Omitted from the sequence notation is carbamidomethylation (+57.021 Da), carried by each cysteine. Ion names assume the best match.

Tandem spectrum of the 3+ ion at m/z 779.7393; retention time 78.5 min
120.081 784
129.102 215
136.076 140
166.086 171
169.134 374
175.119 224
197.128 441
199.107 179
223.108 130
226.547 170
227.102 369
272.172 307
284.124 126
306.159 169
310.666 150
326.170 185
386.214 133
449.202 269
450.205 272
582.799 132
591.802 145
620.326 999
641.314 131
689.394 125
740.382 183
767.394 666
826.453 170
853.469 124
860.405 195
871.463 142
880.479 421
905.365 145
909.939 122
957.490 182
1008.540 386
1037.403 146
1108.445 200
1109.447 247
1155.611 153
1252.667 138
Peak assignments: {"175.119": "y(1) +R", "272.172": "y(2) +P", "386.214": "y(3) +N", "620.326": "y(5) +PH", "310.666": "y(5)(2+)", "767.394": "y(6) +F", "880.479": "y(7) +I", "1008.540": "y(8) +Q", "1155.611": "y(9) +F", "197.128": "b(2) +VP", "740.382": "b(7)", "853.469": "b(8) +I", "169.134": "a(2)", "326.170": "internal PVE", "641.314": "internal PVESVE", "120.081": "Imm-F"}
Best hit: VPVESVEIGGNTFQIFPHNPR
Assignment confidence: 0.99
Modified residues: none
Theoretical neutral mass: 2336.1913 Da
Matched intensity: 57%
Cleavages seen: 11 of 20
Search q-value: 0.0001
Protein match: Probable endonuclease 4 (nfo, H9UBC1)
Measured neutral mass: 2336.196 Da
Order not fixed by the main ion series: V1-P2, V3-E7, G9-T12, P17-H18

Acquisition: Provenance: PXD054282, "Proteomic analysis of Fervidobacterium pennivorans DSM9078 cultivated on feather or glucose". This one is from Fervidobacterium pennivorans DSM 9078. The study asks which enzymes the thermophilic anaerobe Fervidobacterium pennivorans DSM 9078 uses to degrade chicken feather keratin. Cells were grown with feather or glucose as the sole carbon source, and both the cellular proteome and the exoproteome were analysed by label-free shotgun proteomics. Recorded for this sample: strain: DSM 9078; genome: CP003260. Protease used: trypsin. The spectra were recorded on Orbitrap Exploris 480.